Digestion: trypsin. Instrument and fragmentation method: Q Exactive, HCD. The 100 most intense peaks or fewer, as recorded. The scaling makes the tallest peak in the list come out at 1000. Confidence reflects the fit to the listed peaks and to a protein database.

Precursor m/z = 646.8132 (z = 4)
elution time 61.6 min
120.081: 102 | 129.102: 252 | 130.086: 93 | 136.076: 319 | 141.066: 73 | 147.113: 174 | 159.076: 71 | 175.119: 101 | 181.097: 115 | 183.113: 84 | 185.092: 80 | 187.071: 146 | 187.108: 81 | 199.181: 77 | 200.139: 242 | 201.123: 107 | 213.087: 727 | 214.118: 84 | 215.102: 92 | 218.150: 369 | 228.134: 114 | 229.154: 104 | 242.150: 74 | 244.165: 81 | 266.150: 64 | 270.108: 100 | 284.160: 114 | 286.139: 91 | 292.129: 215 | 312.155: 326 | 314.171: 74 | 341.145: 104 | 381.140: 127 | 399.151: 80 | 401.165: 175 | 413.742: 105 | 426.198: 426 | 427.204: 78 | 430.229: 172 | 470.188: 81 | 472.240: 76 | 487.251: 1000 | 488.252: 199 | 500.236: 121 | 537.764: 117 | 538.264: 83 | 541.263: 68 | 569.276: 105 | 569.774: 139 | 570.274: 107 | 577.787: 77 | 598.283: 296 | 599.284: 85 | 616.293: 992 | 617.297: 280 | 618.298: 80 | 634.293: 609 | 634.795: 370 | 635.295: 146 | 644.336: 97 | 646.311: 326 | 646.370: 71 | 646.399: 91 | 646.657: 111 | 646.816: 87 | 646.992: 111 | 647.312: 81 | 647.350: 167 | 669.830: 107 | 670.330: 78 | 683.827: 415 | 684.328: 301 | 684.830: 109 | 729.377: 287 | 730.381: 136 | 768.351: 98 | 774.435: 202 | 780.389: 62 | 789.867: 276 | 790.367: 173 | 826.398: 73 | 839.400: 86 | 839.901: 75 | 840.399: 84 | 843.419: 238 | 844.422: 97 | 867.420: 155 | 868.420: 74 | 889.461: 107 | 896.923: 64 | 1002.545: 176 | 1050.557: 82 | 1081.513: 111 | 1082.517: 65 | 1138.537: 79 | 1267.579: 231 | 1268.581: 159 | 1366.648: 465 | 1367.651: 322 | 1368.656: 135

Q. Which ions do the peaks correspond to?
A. 147.113 y1 | 218.150 y2 | 430.229 y4 | 487.251 y5 | 616.293 y6 | 729.377 y7 | 843.419 y8 | 577.787 y11++ | 187.071 b2 | 286.139 b3 | 401.165 b4 | 500.236 b5 | 129.102 y1-H2O | 130.086 y1-NH3 | 200.139 y2-H2O | 201.123 y2-NH3 | 598.283 y6-H2O | 826.398 y8-NH3 | 569.276 y11-NH3++ | 1138.537 b12-CH4SO | 1267.579 b13-CH4SO | 1366.648 b14-CH4SO | 159.076 a2 | 472.240 a5 | 270.108 int(GPD) | 312.155 int(VPD) | 314.171 int(VDV) | 341.145 int(GPDA) | 399.151 int(EGPD) | 426.198 int(PDVN) | 427.204 int(PDVN) 13C | 488.252 y5 13C | 569.774 y11-NH3++ 13C | 570.274 y11-NH3++ 13C2 | 599.284 y6-H2O 13C | 617.297 y6 13C | 618.298 y6 13C2 | 730.381 y7 13C | 844.422 y8 13C | 1268.581 b13-CH4SO 13C | 1367.651 b14-CH4SO 13C | 1368.656 b14-CH4SO 13C2

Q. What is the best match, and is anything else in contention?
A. {"ADVDVSGPKM(ox)DAEVPDVNIEGPDAK": "strong"}

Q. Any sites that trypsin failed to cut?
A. The chain stayed uncut after K9, which makes 1.

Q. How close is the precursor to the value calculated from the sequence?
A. The theoretical m/z is 646.8075, which gives an error of +8.8 ppm.